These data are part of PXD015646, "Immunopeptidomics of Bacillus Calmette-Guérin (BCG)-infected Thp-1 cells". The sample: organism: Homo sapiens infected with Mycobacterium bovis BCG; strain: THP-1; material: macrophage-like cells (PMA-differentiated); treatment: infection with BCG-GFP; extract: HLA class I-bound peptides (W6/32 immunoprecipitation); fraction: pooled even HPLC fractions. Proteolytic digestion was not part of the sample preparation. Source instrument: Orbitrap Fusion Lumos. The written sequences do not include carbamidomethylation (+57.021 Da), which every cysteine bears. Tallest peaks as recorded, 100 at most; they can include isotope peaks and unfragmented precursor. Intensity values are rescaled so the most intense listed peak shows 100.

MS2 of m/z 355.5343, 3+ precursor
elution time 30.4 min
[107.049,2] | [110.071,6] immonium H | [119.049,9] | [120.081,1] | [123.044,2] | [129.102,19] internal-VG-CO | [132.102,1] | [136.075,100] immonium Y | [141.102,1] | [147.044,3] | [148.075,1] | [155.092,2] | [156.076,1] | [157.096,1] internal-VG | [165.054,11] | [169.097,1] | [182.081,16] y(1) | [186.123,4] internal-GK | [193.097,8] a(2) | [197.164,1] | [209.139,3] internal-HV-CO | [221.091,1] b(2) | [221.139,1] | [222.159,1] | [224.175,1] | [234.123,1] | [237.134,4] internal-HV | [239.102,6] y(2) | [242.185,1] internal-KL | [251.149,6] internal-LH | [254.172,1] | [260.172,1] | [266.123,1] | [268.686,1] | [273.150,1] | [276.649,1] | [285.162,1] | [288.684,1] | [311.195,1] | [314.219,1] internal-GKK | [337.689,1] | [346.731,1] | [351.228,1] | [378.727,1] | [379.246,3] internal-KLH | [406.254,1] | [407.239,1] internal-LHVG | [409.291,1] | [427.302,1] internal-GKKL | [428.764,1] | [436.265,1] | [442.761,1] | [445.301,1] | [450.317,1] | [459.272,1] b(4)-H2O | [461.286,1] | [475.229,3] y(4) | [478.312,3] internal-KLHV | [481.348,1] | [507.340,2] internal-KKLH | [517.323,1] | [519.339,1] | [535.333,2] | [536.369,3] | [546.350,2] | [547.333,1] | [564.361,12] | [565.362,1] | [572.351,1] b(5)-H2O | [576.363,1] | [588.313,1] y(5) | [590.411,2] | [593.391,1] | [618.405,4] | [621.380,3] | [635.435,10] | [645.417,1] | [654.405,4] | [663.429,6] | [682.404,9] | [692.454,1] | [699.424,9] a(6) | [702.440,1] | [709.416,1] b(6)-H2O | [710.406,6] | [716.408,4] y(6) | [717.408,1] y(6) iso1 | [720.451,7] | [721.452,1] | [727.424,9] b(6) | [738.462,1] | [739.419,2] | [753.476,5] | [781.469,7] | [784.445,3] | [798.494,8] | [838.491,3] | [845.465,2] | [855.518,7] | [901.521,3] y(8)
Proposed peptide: YGKKLHVGY (near certain)
Modified residues: none
Calculated mass: 1063.5815 Da
Neutral mass: 1063.581 Da
Order not shown by the fragments: none